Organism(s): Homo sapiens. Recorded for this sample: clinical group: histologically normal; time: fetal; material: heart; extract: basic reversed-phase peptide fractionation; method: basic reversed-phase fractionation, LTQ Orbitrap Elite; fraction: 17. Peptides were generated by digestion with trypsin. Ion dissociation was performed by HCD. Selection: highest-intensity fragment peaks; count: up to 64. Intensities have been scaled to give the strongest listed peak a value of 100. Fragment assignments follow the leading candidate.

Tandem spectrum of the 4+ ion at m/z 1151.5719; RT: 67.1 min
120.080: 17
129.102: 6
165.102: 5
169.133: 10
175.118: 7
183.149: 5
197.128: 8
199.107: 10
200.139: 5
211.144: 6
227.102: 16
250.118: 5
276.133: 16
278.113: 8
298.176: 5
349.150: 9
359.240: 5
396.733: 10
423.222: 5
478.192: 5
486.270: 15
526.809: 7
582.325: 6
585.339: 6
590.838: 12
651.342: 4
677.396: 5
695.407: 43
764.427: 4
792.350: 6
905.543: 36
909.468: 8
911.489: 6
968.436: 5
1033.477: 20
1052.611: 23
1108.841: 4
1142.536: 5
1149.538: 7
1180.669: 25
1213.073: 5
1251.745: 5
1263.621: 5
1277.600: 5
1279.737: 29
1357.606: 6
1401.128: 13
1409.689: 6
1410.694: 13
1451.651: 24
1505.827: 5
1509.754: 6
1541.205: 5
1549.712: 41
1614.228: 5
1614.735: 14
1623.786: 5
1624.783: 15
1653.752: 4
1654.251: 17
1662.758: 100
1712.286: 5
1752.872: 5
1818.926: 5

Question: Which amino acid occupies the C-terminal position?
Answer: That is arginine (R).

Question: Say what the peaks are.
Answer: y1 +R 175.12 | y3 +IA 359.24 | y5 +YE 651.34 | y6 +I 764.43 | y7 +F 911.49 | y14++ 909.47 | y19++ 1213.07 | y20++ +E 1277.60 | y21++ +C(cam) 1357.61 | y22++ +S 1401.13 | y23++ +T 1451.65 | y25++ +PV 1549.71 | y25+++ 1033.48 | y26++ +E 1614.23 | y27++ +P 1662.76 | y27+++ 1108.84 | y28++ +V 1712.29 | b6 582.33 | b7 +I 695.41 | b8++ +P 396.73 | b9 +L 905.54 | b10 +F 1052.61 | b10++ 526.81 | b11 +Q 1180.67 | b11++ 590.84 | b12 +V 1279.74 | b14 +PE 1505.83 | y25-NH3++ 1541.21 | y27-H2O++ 1653.75 | y27-NH3++ 1654.25 | b7-H2O 677.40 | a12 1251.75 | internal-VP-CO 169.13 | internal-IP-CO 183.15 | internal-VP 197.13 | internal-PT 199.11 | internal-IP 211.14 | internal-PE 227.10 | internal-FQ 276.13 | internal-SIP 298.18 | internal-VPEP 423.22 | internal-PLFQ 486.27 | internal-PLFQV 585.34 | immonium F 120.08 | y26++ isotope 1614.74

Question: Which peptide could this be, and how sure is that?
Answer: KPTPASIPLFQVPEPVTSC(cam)EAYEEDRETFMNKFIYEIAR (99%)

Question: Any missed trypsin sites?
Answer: The chain stayed uncut after R26 and K32, which makes 2.